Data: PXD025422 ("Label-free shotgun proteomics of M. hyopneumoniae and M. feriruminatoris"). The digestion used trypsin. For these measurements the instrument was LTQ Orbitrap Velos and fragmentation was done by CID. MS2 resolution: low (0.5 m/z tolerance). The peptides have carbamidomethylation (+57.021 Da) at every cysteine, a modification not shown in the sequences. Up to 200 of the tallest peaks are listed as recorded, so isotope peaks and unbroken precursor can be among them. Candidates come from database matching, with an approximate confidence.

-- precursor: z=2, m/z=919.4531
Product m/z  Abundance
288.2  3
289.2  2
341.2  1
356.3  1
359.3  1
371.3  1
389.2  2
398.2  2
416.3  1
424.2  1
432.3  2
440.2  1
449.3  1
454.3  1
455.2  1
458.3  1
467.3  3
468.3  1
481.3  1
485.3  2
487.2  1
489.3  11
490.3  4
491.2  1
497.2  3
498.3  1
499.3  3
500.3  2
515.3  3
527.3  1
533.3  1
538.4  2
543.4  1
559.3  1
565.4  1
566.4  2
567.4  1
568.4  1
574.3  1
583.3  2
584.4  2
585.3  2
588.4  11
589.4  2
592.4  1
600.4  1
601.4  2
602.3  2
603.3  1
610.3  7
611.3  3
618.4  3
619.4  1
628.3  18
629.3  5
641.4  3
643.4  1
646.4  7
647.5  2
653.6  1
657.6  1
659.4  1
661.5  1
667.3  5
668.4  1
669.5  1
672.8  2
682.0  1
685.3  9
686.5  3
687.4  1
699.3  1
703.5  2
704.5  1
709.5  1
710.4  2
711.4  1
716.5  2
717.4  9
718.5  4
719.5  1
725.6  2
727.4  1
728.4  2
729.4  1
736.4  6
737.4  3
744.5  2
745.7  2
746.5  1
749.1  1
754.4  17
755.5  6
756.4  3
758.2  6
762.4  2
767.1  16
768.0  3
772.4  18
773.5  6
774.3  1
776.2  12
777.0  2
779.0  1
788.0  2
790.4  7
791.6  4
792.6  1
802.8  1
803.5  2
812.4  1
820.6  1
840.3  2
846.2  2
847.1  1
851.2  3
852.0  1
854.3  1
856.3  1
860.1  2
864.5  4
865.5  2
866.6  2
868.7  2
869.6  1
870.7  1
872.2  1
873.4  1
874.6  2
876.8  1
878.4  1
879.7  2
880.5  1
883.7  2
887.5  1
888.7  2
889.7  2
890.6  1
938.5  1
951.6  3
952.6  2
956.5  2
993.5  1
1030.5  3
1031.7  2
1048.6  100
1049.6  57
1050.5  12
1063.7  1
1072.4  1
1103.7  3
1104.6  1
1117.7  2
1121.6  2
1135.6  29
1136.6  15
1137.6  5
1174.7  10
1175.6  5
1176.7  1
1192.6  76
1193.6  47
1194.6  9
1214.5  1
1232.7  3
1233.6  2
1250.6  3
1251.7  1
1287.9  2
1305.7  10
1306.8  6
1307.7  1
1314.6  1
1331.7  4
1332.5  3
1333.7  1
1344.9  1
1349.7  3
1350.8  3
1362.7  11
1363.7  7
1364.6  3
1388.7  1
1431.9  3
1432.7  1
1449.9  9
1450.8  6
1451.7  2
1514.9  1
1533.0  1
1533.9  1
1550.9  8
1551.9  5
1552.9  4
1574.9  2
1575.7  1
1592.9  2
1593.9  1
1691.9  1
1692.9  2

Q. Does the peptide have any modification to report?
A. None to report.

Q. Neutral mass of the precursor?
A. Computed: 1836.892 Da. Method: (m/z − 1.00728) × 2.

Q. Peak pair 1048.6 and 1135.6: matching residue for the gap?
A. Difference 87.0, in line with serine (S) (residue mass 87.0).

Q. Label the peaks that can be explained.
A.
- y5, 489.3
- y6, 588.4
- y7, 717.4
- y8, 864.5
- y9, 951.6
- y10, 1048.6
- y11, 1135.6
- y12, 1192.6
- y13, 1305.7
- y14, 1362.7
- y15, 1449.9
- y15^2, 725.6
- y16, 1550.9
- y16^2, 776.2
- b2, 288.2
- b6, 646.4
- b7, 703.5
- b8, 790.4
- b11, 1121.6
- b12, 1250.6
- b13, 1349.7
- y10-18, 1030.5
- y12-18, 1174.7
- y16-18^2, 767.1
- b5-18, 515.3
- b6-18, 628.3
- b7-18, 685.3
- b8-18, 772.4
- b12-18, 1232.7
- b13-18, 1331.7
- a6, 618.4
- a8, 762.4
- y5 isotope, 490.3
- y6 isotope, 589.4
- b6 isotope, 647.5
- b7-18 isotope, 686.5
- b7 isotope, 704.5
- y7 isotope, 718.5
- b8-18 isotope, 773.5
- b8 isotope, 791.6
- y8 isotope, 865.5
- y9 isotope, 952.6
- y10-18 isotope, 1031.7
- y10 isotope, 1049.6
- y11 isotope, 1136.6
- y12 isotope, 1193.6
- b12-18 isotope, 1233.6
- b12 isotope, 1251.7
- y13 isotope, 1306.8
- b13-18 isotope, 1332.5
- y14 isotope, 1363.7
- y15 isotope, 1450.8
- y16 isotope, 1551.9

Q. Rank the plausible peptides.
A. TWTSGLGSPSFEVGGEVK
Assignment confidence: very high

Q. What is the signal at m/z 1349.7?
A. The ion b13 accounts for m/z 1349.7: the first 13 residues (TWTSGLGSPSFEV), charge 1+.

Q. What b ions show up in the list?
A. b2, b6, b7, b8, b11, b12 and b13.